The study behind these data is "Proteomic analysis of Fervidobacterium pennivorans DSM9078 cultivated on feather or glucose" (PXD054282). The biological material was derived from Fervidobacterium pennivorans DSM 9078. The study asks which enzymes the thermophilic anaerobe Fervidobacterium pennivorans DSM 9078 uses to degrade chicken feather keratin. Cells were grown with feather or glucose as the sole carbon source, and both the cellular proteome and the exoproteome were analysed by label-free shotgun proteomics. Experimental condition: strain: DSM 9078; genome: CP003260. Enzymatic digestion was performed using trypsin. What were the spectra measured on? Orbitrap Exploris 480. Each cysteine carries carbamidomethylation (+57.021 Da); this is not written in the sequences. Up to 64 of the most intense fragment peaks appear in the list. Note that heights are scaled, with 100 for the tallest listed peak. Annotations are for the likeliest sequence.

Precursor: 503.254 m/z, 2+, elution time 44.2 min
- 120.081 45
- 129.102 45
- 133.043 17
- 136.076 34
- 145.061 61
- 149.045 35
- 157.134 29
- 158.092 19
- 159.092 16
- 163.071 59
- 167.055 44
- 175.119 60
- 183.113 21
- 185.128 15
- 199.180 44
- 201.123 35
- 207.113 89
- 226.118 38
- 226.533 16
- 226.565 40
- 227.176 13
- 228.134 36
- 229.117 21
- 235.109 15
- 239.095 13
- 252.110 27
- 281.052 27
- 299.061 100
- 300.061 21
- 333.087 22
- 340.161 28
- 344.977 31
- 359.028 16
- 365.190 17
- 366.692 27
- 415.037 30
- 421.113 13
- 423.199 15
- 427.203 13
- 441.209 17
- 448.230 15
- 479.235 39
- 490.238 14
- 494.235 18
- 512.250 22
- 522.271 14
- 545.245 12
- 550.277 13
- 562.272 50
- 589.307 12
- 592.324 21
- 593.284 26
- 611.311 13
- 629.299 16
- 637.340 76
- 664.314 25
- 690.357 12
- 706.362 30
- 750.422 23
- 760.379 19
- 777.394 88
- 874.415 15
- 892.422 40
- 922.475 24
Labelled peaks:
175.119 y1
490.238 y3
589.307 y4
690.357 y5
777.394 y6
892.422 y7
229.117 b2
158.092 y1-NH3
874.415 y7-H2O
201.123 a2
159.092 immonium W
Match: IDSTVWER (0.99)
Modified residues: none
Molecular formula: C44H68N12O15
Bonds covered: 6 of 7
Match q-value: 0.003
Taxon: Fervidobacterium pennivorans
Observed mass: 1004.493 Da
Residues whose order the peaks leave open: W6-E7